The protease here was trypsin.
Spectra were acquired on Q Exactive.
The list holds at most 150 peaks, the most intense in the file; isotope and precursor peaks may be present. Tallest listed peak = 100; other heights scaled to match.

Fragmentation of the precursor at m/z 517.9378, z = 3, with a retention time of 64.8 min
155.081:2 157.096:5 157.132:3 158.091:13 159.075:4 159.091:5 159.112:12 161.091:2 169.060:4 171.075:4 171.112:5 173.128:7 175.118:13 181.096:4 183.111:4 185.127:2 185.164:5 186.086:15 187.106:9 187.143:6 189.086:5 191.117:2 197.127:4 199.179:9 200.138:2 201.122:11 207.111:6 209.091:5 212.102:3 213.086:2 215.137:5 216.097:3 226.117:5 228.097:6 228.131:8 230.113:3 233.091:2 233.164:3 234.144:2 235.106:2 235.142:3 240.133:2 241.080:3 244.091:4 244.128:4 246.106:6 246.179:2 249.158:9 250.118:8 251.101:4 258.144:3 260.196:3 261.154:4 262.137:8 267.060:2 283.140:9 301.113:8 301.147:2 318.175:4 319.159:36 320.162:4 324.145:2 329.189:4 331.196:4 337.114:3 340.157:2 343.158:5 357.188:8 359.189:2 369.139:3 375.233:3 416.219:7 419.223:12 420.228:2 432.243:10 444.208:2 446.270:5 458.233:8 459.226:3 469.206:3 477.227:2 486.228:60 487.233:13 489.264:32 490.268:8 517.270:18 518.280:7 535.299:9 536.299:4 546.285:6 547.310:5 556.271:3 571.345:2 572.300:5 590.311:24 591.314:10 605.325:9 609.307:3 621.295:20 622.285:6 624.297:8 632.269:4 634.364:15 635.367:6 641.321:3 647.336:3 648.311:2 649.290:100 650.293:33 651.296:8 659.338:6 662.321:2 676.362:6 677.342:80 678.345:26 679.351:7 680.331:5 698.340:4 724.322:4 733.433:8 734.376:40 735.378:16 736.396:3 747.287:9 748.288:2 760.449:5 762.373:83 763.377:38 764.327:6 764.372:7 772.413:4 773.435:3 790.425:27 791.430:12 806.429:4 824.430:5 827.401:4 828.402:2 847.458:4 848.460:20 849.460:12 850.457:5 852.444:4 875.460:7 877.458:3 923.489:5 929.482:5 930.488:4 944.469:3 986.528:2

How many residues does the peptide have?
A total of 14 residues.

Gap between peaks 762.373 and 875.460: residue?
A residue mass of 113.084, that of leucine or isoleucine (L/I), matches the observed gap of 113.087.

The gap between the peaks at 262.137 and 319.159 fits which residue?
Peak-to-peak difference 57.022; matches glycine (G), residue mass 57.021.

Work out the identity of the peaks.
262.137 y2 +DK, 319.159 y3 +G, 432.243 y4 +I, 489.264 y5 +G, 590.311 y6 +T, 677.342 y7 +S, 790.425 y8 +I, 357.188 b3 +RAE, 486.228 b4 +E, 649.290 b5 +Y, 762.373 b6 +L, 875.460 b7 +I, 244.128 y2-H2O, 301.147 y3-H2O, 572.300 y6-H2O, 659.338 y7-H2O, 772.413 y8-H2O, 340.157 b3-NH3, 469.206 b4-NH3, 235.106 b4-NH3^2, 632.269 b5-NH3, 329.189 a3, 458.233 a4, 621.295 a5, 734.376 a6, 847.458 a7, 159.075 internal-TG, 161.091 internal-ST-CO, 171.075 internal-ST-H2O, 171.112 internal-GI, 173.128 internal-IS-CO, 183.111 internal-IS-H2O, 189.086 internal-ST, 201.122 internal-IS, 228.097 internal-STG-H2O, 228.131 internal-GIG, 246.106 internal-STG, 343.158 internal-GIGD, 359.189 internal-ISTG, 320.162 y3 M+1, 487.233 b4 M+1, 490.268 y5 M+1, 591.314 y6 M+1, 650.293 b5 M+1, 651.296 b5 M+2, 678.345 y7 M+1, 679.351 y7 M+2, 735.378 a6 M+1, 763.377 b6 M+1, 791.430 y8 M+1

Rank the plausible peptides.
RAEEYLISTGIGDK, probability 99%

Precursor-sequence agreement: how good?
The theoretical m/z is 517.9386, which gives an error of -1.6 ppm.

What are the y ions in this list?
y2, y3, y4, y5, y6, y7 and y8.

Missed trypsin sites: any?
1; cleavage was missed after R1.